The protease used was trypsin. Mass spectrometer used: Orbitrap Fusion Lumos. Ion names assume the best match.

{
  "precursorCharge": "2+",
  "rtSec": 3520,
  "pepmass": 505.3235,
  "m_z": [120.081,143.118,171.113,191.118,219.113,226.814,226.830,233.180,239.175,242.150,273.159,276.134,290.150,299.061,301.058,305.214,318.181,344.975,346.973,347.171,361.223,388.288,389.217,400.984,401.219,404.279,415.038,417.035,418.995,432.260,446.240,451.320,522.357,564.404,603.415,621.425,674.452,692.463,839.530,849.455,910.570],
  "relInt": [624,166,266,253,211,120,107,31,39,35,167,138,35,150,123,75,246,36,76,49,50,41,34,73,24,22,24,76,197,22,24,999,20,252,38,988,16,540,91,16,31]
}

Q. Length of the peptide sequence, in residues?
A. It contains 7 residues.

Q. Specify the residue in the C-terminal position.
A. Residue: lysine (K).

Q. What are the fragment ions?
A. 451.320 (y1); 564.404 (y2); 621.425 (y3); 692.463 (y4); 839.530 (y5); 910.570 (y6); 171.113 (b2); 318.181 (b3); 389.217 (b4); 446.240 (b5); 603.415 (y3-H2O); 674.452 (y4-H2O); 143.118 (a2); 361.223 (a4); 191.118 (internal AF-CO); 219.113 (internal AF); 242.150 (internal AGL); 276.134 (internal FAG); 290.150 (internal AFA); 347.171 (internal AFAG); 120.081 (imm. F); 305.214 (cleaved tag)

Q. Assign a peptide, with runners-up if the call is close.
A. VAFAGLK(tmtpro) (high, 99%)